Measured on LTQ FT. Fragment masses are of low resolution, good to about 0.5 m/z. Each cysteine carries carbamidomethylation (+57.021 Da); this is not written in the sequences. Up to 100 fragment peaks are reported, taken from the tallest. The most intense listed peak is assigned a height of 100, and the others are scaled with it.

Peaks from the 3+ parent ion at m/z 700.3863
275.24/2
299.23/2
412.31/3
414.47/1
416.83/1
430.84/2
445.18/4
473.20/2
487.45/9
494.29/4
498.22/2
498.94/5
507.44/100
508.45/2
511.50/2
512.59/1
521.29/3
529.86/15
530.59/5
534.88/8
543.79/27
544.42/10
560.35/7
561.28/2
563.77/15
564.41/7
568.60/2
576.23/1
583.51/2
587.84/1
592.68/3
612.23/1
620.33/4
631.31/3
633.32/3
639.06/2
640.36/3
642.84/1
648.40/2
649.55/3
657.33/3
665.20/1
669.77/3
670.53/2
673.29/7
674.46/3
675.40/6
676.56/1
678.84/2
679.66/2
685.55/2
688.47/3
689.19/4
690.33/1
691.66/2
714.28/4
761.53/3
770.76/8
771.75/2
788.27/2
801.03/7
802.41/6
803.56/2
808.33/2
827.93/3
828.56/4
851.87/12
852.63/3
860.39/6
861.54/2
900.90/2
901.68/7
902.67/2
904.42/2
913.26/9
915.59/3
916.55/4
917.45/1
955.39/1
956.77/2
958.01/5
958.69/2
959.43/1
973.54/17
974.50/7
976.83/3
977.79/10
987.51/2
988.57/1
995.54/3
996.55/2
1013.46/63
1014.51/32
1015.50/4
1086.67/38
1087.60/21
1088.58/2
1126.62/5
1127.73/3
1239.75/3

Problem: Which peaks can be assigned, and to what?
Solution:
- 445.18: y(4)
- 560.35: y(5) +D
- 673.29: y(6) +I
- 802.41: y(7) +E
- 916.55: y(8) +N
- 1013.46: y(9) +P
- 507.44: y(9)++
- 1126.62: y(10) +L
- 563.77: y(10)++
- 1239.75: y(11) +L
- 860.39: b(8)
- 973.54: b(9) +L
- 487.45: b(9)++
- 1086.67: b(10) +L
- 543.79: b(10)++
- 649.55: b(12)++ +PN
- 827.93: b(15)++ +EID
- 913.26: b(17)++ +GL
- 631.31: b(6)-NH3
- 534.88: b(10)-H2O++
- 561.28: y(5) isotope
- 674.46: y(6) isotope
- 803.56: y(7) isotope
- 861.54: b(8) isotope
- 917.45: y(8) isotope
- 974.50: b(9) isotope
- 1014.51: y(9) isotope
- 1087.60: b(10) isotope
- 1127.73: y(10) isotope

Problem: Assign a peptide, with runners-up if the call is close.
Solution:
1) GK(+15.99)DLSMIVLLPNEIDGLQK	0.99

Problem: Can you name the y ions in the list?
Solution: y4, y5, y6, y7, y8, y9, y10 and y11.

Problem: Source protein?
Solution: Serpin B3 (SERPINB3, P29508), residues 238 to 256; it is shared, with other genes numbering 1.

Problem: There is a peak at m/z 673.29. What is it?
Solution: At m/z 673.29 the ion is y(6), which denotes the last 6 residues (IDGLQK), charge 1+.